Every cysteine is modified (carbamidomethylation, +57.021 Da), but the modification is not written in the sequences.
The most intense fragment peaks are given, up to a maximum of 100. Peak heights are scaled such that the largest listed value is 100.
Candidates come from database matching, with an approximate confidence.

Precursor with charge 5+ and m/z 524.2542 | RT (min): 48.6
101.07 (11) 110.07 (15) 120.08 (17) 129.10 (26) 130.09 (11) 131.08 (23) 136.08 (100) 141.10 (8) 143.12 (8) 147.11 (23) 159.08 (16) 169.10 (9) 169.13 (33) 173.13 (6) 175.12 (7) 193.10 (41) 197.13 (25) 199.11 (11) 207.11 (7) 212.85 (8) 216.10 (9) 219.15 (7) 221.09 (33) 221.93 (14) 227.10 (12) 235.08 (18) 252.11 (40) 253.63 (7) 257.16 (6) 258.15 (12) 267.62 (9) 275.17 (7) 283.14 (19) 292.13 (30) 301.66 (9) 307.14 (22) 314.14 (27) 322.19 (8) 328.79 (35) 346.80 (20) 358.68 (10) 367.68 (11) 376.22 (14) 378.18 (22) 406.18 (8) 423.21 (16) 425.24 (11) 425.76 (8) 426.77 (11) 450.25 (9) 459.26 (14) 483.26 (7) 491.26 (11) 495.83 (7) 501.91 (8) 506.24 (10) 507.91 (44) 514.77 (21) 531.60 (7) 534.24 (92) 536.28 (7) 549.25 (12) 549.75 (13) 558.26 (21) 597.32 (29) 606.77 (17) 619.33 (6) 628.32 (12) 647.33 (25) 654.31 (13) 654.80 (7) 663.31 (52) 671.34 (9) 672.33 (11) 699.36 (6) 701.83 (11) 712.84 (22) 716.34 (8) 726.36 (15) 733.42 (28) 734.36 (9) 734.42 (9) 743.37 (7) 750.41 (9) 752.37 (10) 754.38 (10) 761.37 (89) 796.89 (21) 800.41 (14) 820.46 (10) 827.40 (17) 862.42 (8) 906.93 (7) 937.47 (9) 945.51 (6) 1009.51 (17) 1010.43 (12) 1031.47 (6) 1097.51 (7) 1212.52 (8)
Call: NHPGQISAGYAPVLDCHTAHIACK
Match confidence: 0.99
Close rivals: none in contention
Mods: only the fixed ones
Theoretical neutral mass: 2616.2326 Da
Precursor error: +0.8 ppm
Protein: Elongation factor 1-alpha 1 (EEF1A1, P68104)
Position in protein: 348-371
Precursor neutral mass: 2616.235 Da
Fragment matches:
- 101.07: Q immonium
- 110.07: H immonium
- 129.10: y1-H2O
- 130.09: y1-NH3
- 131.08: internal SA-CO
- 136.08: Y immonium
- 141.10: internal AP-CO
- 147.11: y1
- 159.08: internal SA
- 169.10: internal AP
- 169.13: internal PV-CO
- 193.10: internal GY-CO
- 197.13: internal PV
- 216.10: internal SAG
- 221.09: internal GY
- 235.08: b2-NH3
- 252.11: b2
- 267.62: b5^2
- 283.14: internal PGQ
- 292.13: internal AGY
- 307.14: y2
- 322.19: internal AHI
- 358.68: b7-H2O^2
- 367.68: b7^2
- 378.18: y3
- 406.18: b4
- 425.24: internal PVLD
- 483.26: internal PGQIS
- 491.26: y4
- 506.24: a5
- 507.91: y13^3
- 531.60: y14^3
- 534.24: b5
- 549.25: y9^2
- 549.75: y9^2 M+1
- 606.77: y10^2
- 619.33: a6
- 628.32: y5
- 647.33: b6
- 663.31: y11^2
- 699.36: y6
- 712.84: y12^2
- 716.34: b7-H2O
- 734.36: b7
- 752.37: b15-NH3^2
- 761.37: y13^2
- 796.89: y14^2
- 800.41: y7
- 862.42: b9
- 906.93: y16^2
- 937.47: y8
- 1097.51: y9
- 1212.52: y10

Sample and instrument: Sample source (organism): Homo sapiens. Sample details: material: bladder tissue; method: LC-MS/MS, Q Exactive HF. Tandem mass spectra were obtained by HCD.